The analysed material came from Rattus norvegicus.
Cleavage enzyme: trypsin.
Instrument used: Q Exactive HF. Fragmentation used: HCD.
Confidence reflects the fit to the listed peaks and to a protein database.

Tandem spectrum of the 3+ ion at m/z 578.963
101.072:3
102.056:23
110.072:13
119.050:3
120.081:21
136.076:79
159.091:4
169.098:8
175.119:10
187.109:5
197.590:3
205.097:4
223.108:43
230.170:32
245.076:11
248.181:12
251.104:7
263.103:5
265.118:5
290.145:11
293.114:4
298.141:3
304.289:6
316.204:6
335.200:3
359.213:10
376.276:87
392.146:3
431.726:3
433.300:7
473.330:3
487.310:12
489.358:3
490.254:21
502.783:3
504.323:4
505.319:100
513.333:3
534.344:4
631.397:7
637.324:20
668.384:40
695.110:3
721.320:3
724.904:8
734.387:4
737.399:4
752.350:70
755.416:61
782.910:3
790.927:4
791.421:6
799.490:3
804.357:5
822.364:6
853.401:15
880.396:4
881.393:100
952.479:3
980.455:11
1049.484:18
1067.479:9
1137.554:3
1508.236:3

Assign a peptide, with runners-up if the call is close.
[TMT6plex]-EMFDEVSYEK[TMT6plex] - 99%

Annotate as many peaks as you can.
505.32 [y2], 881.39 [b5], 376.28 [y1], 136.08 [Imm-Y], 752.35 [b4], 755.42 [y4], 223.11 [internal-SY-CO], 668.38 [y3], 230.17 [whole tag], 102.06 [Imm-E], 490.25 [b2], 120.08 [Imm-F], 637.32 [b3], 1049.48 [b7-H2O], 853.40 [a5], 487.31 [y2-H2O], 245.08 [internal-DE], 980.46 [b6], 359.21 [b1], 169.10 [internal-VS-H2O], 251.10 [internal-SY], 187.11 [internal-VS], 263.10 [internal-FD], 265.12 [internal-YE-CO], 737.40 [y4-H2O], 293.11 [internal-YE], 392.15 [internal-FDE]

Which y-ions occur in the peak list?
y1, y2, y3 and y4.

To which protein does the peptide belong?
Endoplasmic reticulum aminopeptidase 1 (Erap1, Q9JJ22), residues 420 to 429.

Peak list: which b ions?
b1, b2, b3, b4, b5 and b6.

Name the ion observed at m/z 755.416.
m/z 755.416 is due to y4, that is, the last 4 residues (SYEK), charge 1+.